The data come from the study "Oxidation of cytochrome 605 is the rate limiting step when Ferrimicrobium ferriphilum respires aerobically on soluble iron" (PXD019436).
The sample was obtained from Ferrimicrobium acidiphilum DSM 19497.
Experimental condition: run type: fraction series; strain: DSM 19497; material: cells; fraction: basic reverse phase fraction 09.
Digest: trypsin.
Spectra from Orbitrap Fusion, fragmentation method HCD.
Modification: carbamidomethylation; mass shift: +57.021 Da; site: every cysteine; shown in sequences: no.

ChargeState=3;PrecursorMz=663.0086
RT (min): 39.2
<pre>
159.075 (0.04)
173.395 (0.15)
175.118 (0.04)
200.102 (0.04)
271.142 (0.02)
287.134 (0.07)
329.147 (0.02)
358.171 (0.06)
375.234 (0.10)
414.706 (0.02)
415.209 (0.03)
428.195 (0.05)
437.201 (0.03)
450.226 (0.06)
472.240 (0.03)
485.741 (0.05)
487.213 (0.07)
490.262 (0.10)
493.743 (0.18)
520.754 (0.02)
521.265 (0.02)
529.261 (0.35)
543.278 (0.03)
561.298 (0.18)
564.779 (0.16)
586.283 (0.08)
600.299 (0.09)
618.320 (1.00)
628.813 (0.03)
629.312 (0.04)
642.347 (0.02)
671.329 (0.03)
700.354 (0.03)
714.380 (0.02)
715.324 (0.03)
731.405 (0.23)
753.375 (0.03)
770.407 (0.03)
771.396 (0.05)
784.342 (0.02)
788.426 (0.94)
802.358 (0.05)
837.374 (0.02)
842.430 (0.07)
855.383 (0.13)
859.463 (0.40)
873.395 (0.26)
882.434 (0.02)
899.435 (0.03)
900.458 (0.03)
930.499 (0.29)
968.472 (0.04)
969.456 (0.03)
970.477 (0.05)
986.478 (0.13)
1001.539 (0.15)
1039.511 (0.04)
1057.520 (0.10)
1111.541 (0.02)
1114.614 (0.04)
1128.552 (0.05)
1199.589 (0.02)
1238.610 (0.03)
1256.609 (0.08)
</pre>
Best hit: SAQAEVDTALAAAGLGADSIR, 0.99
PTMs: none
Elemental formula: C82H139N25O32
Precursor error: +1.1 ppm
Matched intensity: 75%
Residues the ladder does not order: S1-A2, D7-T8, S19-I20
Ions assigned: 159.075 [b2], 175.118 [y1], 200.102 [int(AQ)], 271.142 [int(AQA)], 287.134 [b3], 329.147 [int(QAE)], 358.171 [b4], 375.234 [y3], 487.213 [b5], 490.262 [y4], 561.298 [y5], 586.283 [b6], 618.320 [y6], 714.380 [y7-NH3], 731.405 [y7], 771.396 [y8-NH3], 784.342 [b8-H2O], 788.426 [y8], 802.358 [b8], 842.430 [y9-NH3], 855.383 [b9-H2O], 859.463 [y9], 873.395 [b9], 930.499 [y10], 968.472 [b10-H2O], 969.456 [b10-NH3], 986.478 [b10], 1001.539 [y11], 1039.511 [b11-H2O], 1057.520 [b11], 1114.614 [y12], 1128.552 [b12], 1199.589 [b13], 1238.610 [b14-H2O], 1256.609 [b14]